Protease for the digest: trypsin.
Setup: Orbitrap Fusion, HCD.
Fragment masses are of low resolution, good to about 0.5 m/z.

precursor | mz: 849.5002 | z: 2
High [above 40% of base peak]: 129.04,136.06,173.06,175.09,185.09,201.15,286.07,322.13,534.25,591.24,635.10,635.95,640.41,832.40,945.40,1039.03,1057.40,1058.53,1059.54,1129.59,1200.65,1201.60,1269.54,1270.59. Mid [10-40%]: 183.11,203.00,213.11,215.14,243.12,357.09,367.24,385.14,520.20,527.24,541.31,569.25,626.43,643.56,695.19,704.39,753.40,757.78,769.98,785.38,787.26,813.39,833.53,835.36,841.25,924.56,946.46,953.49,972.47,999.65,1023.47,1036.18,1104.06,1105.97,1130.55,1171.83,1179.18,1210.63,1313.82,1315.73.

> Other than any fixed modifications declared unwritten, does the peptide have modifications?
No.

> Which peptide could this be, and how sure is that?
#1 VITALAALIQLGPDFR (99%)

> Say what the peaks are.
{"y1": 175.09, "a2": 185.09, "b2": 213.11, "a3": 286.07, "y2": 322.13, "b4-H2O": 367.24, "b4": 385.14, "y4": 534.25, "a6": 541.31, "b6": 569.25, "y5": 591.24, "b7": 640.41, "y6": 704.39, "b8": 753.40, "y7": 832.40, "y7 iso1": 833.53, "y8": 945.40, "y8 iso1": 946.46, "y9": 1058.53, "y10": 1129.59, "y10 iso1": 1130.55, "y11": 1200.65, "y11 iso1": 1201.60, "y12": 1313.82}

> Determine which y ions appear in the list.
y1, y2, y4, y5, y6, y7, y8, y9, y10, y11 and y12.